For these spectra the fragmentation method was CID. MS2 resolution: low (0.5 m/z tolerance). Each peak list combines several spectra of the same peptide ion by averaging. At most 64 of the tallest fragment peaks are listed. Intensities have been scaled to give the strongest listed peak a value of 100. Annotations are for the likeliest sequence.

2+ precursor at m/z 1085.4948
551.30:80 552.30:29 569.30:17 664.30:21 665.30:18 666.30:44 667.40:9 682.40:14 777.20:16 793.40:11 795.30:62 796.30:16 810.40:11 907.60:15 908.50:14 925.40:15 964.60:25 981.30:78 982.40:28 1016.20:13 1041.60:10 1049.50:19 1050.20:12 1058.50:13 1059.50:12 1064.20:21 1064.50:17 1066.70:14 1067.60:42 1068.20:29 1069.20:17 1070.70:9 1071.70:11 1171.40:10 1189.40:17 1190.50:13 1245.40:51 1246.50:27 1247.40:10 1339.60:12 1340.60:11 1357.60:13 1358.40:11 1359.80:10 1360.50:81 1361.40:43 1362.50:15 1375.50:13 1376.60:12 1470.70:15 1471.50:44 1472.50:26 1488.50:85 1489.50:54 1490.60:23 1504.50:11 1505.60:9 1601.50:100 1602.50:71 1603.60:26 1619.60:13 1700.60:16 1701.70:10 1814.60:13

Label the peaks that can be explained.
666.30 -> y6 | 795.30 -> y7 | 981.30 -> y8 | 1245.40 -> y10 | 1360.50 -> y11 | 1488.50 -> y12 | 1601.50 -> y13 | 1700.60 -> y14 | 1814.60 -> y15 | 964.60 -> y16++ | 569.30 -> b5 | 682.40 -> b6 | 810.40 -> b7 | 925.40 -> b8 | 1375.50 -> b11 | 1619.60 -> b13 | 777.20 -> y7-H2O | 1471.50 -> y12-NH3 | 664.30 -> b6-H2O | 793.40 -> b7-NH3 | 1357.60 -> b11-H2O | 551.30 -> b5-H2O or y5 | 667.40 -> y6 iso1 | 796.30 -> y7 iso1 | 982.40 -> y8 iso1 | 1246.50 -> y10 iso1 | 1358.40 -> b11-H2O iso1 | 1361.40 -> y11 iso1 | 1376.60 -> b11 iso1 | 1472.50 -> y12-NH3 iso1 | 1489.50 -> y12 iso1 | 1602.50 -> y13 iso1 | 1701.70 -> y14 iso1

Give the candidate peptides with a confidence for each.
ELLNVIQDYTWEDSSDDK [near certain, 99%]

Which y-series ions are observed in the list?
y6, y7, y8, y10, y11, y12, y13, y14, y15 and y16.